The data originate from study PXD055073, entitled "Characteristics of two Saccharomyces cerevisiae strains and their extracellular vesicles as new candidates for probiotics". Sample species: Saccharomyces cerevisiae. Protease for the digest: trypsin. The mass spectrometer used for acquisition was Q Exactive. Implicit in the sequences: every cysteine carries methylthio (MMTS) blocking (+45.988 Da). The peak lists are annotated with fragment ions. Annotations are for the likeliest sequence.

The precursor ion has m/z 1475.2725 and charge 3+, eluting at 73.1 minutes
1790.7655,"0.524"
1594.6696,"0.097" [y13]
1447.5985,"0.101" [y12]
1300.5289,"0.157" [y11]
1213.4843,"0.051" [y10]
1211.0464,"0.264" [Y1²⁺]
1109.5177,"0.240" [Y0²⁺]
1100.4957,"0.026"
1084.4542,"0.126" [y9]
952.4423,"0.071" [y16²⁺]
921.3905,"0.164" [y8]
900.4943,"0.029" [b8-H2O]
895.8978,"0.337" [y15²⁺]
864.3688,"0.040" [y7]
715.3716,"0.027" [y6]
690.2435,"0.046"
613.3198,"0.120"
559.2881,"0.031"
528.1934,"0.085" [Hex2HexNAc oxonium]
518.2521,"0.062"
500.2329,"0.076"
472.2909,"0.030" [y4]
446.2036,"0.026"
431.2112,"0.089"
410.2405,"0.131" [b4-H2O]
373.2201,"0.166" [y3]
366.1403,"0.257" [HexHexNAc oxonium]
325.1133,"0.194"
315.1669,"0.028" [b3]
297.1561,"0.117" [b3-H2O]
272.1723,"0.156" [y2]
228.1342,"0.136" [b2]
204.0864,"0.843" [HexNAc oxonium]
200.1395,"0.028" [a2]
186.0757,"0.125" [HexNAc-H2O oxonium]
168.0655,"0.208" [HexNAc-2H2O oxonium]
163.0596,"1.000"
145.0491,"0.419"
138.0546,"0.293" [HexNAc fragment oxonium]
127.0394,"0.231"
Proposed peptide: NLSIPVFFSEYGCNEVTPR plus an N-glycan near 2206 Da; its composition is open
Certainty: 90%
Could also be: nothing close
Measured neutral mass: 4422.796 Da